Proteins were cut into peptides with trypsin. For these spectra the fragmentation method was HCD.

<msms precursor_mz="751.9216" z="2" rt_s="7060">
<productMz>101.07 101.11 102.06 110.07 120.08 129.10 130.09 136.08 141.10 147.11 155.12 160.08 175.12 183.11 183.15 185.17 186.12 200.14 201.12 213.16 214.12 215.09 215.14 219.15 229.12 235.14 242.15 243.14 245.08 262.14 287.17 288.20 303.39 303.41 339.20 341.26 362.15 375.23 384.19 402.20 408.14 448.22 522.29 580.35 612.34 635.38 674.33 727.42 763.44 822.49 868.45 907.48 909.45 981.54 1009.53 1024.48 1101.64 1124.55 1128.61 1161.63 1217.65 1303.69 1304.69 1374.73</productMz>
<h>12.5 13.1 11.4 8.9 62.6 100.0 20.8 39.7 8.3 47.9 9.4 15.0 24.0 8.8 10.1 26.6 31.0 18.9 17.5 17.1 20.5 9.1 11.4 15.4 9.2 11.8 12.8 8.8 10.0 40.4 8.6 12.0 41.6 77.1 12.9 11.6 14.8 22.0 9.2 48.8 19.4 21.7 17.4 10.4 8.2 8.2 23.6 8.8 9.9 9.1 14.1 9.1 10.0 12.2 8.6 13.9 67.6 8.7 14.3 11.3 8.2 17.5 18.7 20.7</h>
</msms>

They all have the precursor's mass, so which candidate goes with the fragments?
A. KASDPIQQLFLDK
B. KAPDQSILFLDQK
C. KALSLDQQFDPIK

Candidate A: KASDPIQQLFLDK. Count the b and y ions that match: 16 for A, 5 for B and 4 for C.

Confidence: very strong
Matched peaks: {"Imm-Q": 101.07, "a1": 101.11, "Imm-F": 120.08, "y1-H2O": 129.10, "y1-NH3": 130.09, "y1": 147.11, "b2-NH3": 183.11, "b2": 200.14, "y2": 262.14, "b3": 287.17, "int PIQ": 339.20, "y3": 375.23, "b4-H2O": 384.19, "b4": 402.20, "y4": 522.29, "int PIQQL": 580.35, "b6": 612.34, "y5": 635.38, "y6": 763.44, "b8": 868.45, "b9": 981.54, "y9": 1101.64, "b10": 1128.61, "y11": 1303.69, "y11 iso1": 1304.69, "y12": 1374.73}